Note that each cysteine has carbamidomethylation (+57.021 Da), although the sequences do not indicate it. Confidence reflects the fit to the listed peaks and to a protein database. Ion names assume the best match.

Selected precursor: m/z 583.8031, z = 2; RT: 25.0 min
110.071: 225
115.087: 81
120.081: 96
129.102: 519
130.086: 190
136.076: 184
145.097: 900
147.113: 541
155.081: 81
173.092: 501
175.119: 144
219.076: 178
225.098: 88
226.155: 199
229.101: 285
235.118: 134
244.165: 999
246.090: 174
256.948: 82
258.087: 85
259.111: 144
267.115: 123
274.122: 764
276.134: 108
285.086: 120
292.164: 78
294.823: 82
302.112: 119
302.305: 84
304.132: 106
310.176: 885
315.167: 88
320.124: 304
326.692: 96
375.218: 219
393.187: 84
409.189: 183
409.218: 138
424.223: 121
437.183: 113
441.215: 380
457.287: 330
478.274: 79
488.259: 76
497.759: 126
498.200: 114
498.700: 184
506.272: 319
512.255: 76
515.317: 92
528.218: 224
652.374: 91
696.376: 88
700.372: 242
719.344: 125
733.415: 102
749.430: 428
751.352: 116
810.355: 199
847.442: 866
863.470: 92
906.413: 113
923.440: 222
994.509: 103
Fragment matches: 147.11 y1 +K, 244.17 y2 +P, 515.32 y5 +SAI, 652.37 y6 +H, 326.69 y6^2+, 749.43 y7 +P, 375.22 y7^2+, 863.47 y8 +N, 994.51 y9 +M, 497.76 y9^2+, 173.09 b2 +TA, 304.13 b3 +M, 810.36 b8, 923.44 b9 +I, 129.10 y1-H2O, 130.09 y1-NH3, 226.16 y2-H2O, 155.08 b2-H2O, 498.20 b5-NH3, 906.41 b9-NH3, 145.10 a2, 276.13 a3, 393.19 int(PHSA), 409.22 int(HSAI), 506.27 int(PHSAI), 110.07 Imm-H
Sequence: TAMNPHSAIPK, near certain, 99%
Modifications: none | Chemical formula: C50H83N15O15S | Precursor error: +0.2 ppm | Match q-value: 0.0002 | Source protein: Mitochondrial Rho GTPase (A0A0F7STS0) | Position in protein: 578-588 | Taxon: Phaffia rhodozyma | Observed mass: 1165.592 Da | Residues whose order the peaks leave open: T1-A2, S7-A8

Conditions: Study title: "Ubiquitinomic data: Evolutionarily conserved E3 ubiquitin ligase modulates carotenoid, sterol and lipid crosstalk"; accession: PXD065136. The sample was sourced from Phaffia rhodozyma. The proteins had been digested by trypsin. Spectra were acquired by HCD fragmentation; the instrument was Q Exactive HF-X.